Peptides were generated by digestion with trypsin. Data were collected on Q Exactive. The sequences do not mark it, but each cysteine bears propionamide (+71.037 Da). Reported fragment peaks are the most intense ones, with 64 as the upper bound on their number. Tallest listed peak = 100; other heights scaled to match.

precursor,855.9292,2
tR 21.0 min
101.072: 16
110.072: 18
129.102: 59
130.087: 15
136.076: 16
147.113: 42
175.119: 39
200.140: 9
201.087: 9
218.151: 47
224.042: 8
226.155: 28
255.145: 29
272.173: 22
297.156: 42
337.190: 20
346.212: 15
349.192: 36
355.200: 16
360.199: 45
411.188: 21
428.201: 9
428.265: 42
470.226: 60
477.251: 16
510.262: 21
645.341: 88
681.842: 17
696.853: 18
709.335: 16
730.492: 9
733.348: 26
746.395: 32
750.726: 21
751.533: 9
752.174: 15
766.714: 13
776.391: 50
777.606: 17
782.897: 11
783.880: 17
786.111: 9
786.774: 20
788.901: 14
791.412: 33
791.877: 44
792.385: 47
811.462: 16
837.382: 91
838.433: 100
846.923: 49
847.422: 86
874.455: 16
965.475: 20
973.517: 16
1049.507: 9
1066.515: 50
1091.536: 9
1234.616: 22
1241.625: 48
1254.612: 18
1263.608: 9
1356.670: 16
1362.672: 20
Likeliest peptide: KPEDGPNVQTPAQMAK
Confidence: near certain
PTMs: none
Calculated mass: 1709.8407 Da
Mass error: +1.9 ppm
Intensity explained: 55%
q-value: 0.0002
Matched peaks: immonium Q 101.072, y1-H2O 129.102, y1-NH3 130.087, y1 147.113, y2-H2O 200.140, y2 218.151, b2 226.155, PAQ internal 297.156, b3-H2O 337.190, y3 349.192, b3 355.200, PAQM internal 428.201, b4 470.226, y4 477.251, y6 645.341, b13^2 681.842, y7 746.395, y15^2 791.877, y15^2+i 792.385, p-H2O^2 846.923, p-NH3^2 847.422, y8 874.455, b9 965.475, y9 973.517, b10-NH3 1049.507, b10 1066.515, b12 1234.616, y12 1241.625, y13 1356.670, b13 1362.672